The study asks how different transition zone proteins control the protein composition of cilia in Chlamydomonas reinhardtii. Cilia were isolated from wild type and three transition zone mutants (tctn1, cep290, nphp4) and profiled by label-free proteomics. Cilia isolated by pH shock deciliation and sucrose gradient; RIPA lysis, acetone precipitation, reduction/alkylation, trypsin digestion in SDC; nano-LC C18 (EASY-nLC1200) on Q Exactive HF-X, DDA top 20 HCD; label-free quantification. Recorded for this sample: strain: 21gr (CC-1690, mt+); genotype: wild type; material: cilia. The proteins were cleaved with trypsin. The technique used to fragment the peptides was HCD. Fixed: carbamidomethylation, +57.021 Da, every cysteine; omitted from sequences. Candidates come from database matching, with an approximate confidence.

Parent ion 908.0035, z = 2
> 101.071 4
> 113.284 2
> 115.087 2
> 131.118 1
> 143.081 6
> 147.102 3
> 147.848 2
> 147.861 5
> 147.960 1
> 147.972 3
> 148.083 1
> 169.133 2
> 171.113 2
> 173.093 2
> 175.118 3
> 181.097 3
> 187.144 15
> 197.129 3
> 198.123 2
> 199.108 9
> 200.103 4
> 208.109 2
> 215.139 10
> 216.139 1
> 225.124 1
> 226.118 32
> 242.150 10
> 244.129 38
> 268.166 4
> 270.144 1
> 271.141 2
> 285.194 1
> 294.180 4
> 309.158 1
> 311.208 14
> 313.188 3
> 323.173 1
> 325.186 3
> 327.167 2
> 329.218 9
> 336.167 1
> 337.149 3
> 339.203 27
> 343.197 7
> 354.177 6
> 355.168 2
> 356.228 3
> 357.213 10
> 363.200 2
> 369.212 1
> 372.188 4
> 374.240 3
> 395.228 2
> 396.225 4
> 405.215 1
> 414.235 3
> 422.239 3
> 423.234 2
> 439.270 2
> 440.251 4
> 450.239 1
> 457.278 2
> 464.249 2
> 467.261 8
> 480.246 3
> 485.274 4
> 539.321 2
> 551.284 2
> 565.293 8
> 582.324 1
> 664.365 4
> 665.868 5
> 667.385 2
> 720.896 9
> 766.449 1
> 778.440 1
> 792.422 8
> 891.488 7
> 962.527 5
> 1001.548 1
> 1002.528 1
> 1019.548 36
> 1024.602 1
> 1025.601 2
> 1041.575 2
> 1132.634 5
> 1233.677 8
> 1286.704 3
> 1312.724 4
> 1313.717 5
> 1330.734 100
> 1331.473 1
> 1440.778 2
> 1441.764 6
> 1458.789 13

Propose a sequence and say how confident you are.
{"AATIQPTIGAVQVTTSTR": "99%"}

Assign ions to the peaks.
immonium Q: 101.071
a2: 115.087
b2: 143.081
int(IG): 171.113
int(AT): 173.093
y1: 175.118
int(PT-H2O): 181.097
int(TI-CO): 187.144
int(TI-H2O): 197.129
int(PT): 199.108
int(TI): 215.139
b3-H2O: 226.118
int(IQ): 242.150
b3: 244.129
int(QPT-H2O): 309.158
int(TIQ-H2O): 325.186
int(QPT): 327.167
a4: 329.218
b4-H2O: 339.203
int(TIQ): 343.197
b4: 357.213
y3: 363.200
int(PTIG): 369.212
int(ATIQ): 414.235
int(TIQP): 440.251
a5: 457.278
y4: 464.249
b5-H2O: 467.261
b5: 485.274
int(PTIGAV): 539.321
y5: 565.293
b6: 582.324
y6: 664.365
y13^2: 665.868
y14-H2O^2: 720.896
b8-H2O: 778.440
y7: 792.422
y8: 891.488
y9: 962.527
y10-H2O: 1001.548
y10-NH3: 1002.528
y10: 1019.548
y11: 1132.634
y12: 1233.677
y13-H2O: 1312.724
y13-NH3: 1313.717
y13: 1330.734
y14-H2O: 1440.778
y14-NH3: 1441.764
y14: 1458.789

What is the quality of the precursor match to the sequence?
Using the theoretical m/z of 908.0022, one obtains an error of +1.5 ppm.

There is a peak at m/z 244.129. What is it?
Assignment for m/z 244.129: b3, i.e. the first 3 residues (AAT), charge 1+.

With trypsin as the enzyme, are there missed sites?
None present.

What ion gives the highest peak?
m/z 1330.734 is labelled y13, which refers to the last 13 residues (PTIGAVQVTTSTR), charge 1+.